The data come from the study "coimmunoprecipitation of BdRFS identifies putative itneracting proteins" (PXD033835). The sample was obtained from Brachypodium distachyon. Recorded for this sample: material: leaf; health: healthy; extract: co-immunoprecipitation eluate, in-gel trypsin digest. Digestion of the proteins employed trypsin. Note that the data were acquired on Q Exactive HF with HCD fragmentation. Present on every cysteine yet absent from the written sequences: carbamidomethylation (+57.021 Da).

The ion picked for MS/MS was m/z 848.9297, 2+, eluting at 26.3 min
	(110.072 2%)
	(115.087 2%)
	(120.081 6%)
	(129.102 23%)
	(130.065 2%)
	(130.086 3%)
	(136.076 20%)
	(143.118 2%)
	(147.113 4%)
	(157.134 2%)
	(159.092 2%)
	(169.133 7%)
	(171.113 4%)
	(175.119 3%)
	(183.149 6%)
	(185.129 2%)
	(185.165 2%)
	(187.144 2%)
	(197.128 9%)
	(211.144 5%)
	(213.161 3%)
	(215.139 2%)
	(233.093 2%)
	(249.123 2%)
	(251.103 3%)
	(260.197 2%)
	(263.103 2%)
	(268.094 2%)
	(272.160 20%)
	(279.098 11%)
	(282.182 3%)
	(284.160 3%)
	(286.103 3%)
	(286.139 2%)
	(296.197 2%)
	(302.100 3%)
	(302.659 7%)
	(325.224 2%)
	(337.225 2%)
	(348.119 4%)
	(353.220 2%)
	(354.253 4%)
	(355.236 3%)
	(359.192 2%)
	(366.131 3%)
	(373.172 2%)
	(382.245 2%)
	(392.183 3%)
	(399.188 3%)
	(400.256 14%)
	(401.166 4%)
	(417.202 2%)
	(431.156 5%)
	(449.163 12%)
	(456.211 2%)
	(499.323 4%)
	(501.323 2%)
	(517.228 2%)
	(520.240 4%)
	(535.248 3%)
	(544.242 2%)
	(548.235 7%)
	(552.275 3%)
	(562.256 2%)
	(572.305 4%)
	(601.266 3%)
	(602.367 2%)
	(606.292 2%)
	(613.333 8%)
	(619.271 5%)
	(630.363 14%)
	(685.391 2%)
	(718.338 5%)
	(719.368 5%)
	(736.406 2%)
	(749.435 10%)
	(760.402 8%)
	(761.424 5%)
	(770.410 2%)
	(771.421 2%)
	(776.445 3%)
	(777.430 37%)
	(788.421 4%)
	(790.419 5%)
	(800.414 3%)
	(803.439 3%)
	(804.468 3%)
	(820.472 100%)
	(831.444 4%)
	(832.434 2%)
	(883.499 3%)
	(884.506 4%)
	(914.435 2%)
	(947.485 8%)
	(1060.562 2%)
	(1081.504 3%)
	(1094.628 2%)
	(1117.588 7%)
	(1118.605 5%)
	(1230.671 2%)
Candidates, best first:
* YDSTLGIFDADVKPVG (prob. 0.99)
PTMs: none
Formula: C77H117N17O26
Protein: Glyceraldehyde-3-phosphate dehydrogenase (LOC100846055, A0A0Q3GPX9)
Residues: 123-138
Species: Brachypodium distachyon
Neutral mass: 1695.845 Da
Termini: one end was not made by the enzyme
Stretches of unproven order: Y1-D2, A10-D11, P14-G16
Matched peaks: 120.08 is immonium F; 136.08 is immonium Y; 251.10 is a2; 272.16 is y3; 279.10 is b2; 286.14 is ADV internal; 302.10 is DAD internal; 325.22 is VKP internal; 348.12 is b3-H2O; 359.19 is STLG internal; 366.13 is b3; 382.25 is y4-H2O; 400.26 is y4; 401.17 is DADV internal; 449.16 is b4-H2O; 499.32 is y5; 562.26 is b5-H2O; 619.27 is b6-H2O; 685.39 is y7; 800.41 is y8; 947.49 is y9; 1060.56 is y10; 1117.59 is y11; 1230.67 is y12